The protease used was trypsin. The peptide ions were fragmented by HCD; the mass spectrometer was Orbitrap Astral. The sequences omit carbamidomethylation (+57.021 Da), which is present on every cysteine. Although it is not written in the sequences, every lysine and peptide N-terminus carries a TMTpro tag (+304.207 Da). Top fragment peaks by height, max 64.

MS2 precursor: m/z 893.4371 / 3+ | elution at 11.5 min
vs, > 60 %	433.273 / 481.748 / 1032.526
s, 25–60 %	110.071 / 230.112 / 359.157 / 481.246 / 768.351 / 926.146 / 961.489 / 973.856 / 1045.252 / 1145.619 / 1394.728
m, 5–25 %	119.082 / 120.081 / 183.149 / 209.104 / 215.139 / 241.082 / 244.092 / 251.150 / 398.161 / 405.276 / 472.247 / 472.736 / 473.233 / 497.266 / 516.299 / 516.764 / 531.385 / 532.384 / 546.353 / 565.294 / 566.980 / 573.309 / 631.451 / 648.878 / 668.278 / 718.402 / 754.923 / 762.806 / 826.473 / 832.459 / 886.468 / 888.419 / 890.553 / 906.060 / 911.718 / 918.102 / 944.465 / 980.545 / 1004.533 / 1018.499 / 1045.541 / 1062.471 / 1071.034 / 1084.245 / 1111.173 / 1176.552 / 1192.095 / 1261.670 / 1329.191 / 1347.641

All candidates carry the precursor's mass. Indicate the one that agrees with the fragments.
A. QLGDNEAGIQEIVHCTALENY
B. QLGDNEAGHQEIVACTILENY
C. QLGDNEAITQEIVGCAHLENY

C, namely QLGDNEAITQEIVGCAHLENY. b and y ions matched to peaks: 8 for A, 8 for B and 10 for C.

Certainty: high
Assignments: 1032.53 = b7; 433.27 = b1; 1145.62 = b8; 961.49 = b6; 110.07 = imm. H; 359.16 = internal-TQE; 944.47 = b6-17; 718.40 = b4; 832.46 = b5; 546.35 = b2; 1062.47 = y9; 1071.03 = b17^2; 1192.10 = b19^2; 405.28 = a1; 1004.53 = a7